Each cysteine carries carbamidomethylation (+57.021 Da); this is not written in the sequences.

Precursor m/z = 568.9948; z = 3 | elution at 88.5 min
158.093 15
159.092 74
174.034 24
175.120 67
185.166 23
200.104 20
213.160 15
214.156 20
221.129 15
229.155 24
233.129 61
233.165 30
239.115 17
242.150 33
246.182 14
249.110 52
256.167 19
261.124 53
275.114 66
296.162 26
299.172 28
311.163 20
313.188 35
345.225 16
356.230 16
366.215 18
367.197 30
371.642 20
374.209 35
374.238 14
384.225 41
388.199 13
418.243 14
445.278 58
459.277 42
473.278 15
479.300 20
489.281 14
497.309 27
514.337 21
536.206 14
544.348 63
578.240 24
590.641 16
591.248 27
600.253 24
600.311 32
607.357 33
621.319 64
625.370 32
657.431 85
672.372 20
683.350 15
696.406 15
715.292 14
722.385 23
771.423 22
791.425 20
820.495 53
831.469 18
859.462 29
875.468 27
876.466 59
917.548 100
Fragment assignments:
246.182 → y2 +VK
374.238 → y3 +Q
445.278 → y4 +A
544.348 → y5 +V
657.431 → y6 +L
820.495 → y7 +Y
917.548 → y8 +P
459.277 → y8^2
242.150 → b2 +QL
313.188 → b3 +A
384.225 → b4 +A
497.309 → b5 +L
625.370 → b6 +Q
229.155 → y2-NH3
356.230 → y3-H2O
296.162 → b3-NH3
366.215 → b4-H2O
367.197 → b4-NH3
479.300 → b5-H2O
607.357 → b6-H2O
214.156 → a2
256.167 → int LAA
299.172 → int VAQ
374.209 → int PYL
473.278 → int PYLV
672.372 → int PYLVAQ
Candidates, best first:
1) QLAALQYPYLVAQVK: secure
Elemental formula: C81H129N19O21; Calculated monoisotopic mass: 1703.9610 Da; Bond coverage: 12 of 14; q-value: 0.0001; From protein: SET domain-containing protein (CHLRE_08g368700v5, A0A2K3DH51); Neutral mass: 1703.963 Da

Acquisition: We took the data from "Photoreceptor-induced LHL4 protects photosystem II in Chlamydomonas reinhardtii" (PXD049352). Source organism: Chlamydomonas reinhardtii. Mildly lysed cells crosslinked with DMTMM, thylakoids purified and separated by BN-PAGE; LHL4 bands excised, re-crosslinked, in-gel digested; 180 min LC gradient, Orbitrap Exploris 480, stepped HCD, charge 3-8. The proteins were cleaved with trypsin. Acquisition was done on Orbitrap Exploris 480.